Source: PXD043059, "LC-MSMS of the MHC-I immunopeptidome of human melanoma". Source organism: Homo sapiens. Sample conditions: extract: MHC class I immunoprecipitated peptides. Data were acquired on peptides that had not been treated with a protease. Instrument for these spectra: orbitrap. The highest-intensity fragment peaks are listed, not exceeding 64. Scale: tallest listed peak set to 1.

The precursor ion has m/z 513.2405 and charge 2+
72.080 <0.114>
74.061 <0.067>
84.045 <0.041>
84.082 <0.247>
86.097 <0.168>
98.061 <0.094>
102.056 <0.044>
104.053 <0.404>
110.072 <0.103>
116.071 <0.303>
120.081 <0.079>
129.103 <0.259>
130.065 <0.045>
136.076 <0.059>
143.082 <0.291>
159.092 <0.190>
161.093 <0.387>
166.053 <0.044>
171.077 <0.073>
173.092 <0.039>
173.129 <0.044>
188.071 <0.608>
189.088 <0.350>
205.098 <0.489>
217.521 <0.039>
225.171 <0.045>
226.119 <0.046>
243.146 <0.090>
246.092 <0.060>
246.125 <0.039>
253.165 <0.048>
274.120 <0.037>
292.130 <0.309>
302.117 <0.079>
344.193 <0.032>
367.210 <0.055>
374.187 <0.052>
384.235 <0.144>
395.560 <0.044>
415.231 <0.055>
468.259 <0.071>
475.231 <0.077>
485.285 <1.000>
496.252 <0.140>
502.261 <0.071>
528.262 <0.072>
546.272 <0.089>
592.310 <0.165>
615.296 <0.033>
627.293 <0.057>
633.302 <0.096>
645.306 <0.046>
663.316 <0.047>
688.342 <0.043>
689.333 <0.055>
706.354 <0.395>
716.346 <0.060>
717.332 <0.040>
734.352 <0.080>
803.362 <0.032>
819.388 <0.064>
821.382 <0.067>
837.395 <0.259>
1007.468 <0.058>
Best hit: STMNKTASW
Reliability: 99%
Alternatives: none
Elemental formula: C43H68N12O15S
Theoretical neutral mass: 1024.4648 Da
Share of listed intensity explained: 49%
Bond coverage: 6 of 8
Species: Homo sapiens
Precursor neutral mass: 1024.466 Da
Order taken from the database: S1-T2, K5-T6
Matched peaks: 205.098 = y(1); 292.130 = y(2); 592.310 = y(5); 706.354 = y(6); 837.395 = y(7); 189.088 = b(2); 663.316 = b(6); 734.352 = b(7); 821.382 = b(8); 274.120 = y(2)-H2O; 688.342 = y(6)-H2O; 689.333 = y(6)-NH3; 819.388 = y(7)-H2O; 171.077 = b(2)-H2O; 302.117 = b(3)-H2O; 645.306 = b(6)-H2O; 716.346 = b(7)-H2O; 717.332 = b(7)-NH3; 161.093 = a(2); 173.092 = internal TA; 243.146 = internal NK; 246.092 = internal MN; 344.193 = internal NKT; 374.187 = internal MNK; 415.231 = internal NKTA; 475.231 = internal TMNK; 74.061 = Imm-T; 84.082 = Imm-K-NH3; 104.053 = Imm-M; 159.092 = Imm-W